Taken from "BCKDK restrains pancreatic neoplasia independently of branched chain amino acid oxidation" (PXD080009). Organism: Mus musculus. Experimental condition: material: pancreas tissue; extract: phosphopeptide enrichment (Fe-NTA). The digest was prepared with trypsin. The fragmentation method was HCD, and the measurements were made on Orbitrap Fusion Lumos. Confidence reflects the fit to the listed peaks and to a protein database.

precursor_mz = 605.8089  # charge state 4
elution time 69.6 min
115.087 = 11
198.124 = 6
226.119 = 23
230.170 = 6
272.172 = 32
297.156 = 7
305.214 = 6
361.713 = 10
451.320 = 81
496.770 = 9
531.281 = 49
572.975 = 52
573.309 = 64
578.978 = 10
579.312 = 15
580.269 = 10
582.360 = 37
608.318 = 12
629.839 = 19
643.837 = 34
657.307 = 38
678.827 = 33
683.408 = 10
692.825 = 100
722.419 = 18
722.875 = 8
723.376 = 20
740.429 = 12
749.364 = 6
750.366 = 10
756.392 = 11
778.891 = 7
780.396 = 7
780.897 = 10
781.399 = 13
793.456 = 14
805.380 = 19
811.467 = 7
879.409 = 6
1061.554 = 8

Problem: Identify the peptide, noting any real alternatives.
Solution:
1. [TMTpro]-LSSERDS[Phospho]PGAPQAGTMK[TMTpro], 90%

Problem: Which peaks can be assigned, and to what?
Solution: b10++ 692.825; y1+ 451.320; b7-H3PO4++ 531.281; b9++ 657.307; y2+ 582.360; b10-H3PO4++ 643.837; int PQ 226.119; y12-H3PO4++ 723.376; b12++ 805.380; y4-H2O+ 722.419; y5-H2O+ 793.456; y4+ 740.429; b9-H3PO4++ 608.318; b12-H3PO4++ 756.392; y4-H2O++ 361.713; b7++ 580.269; y3+ 683.408; b6++ 496.770; b7-H3PO4+ 1061.554; int APQ 297.156; y5+ 811.467; whole tag 305.214; int PQ-CO 198.124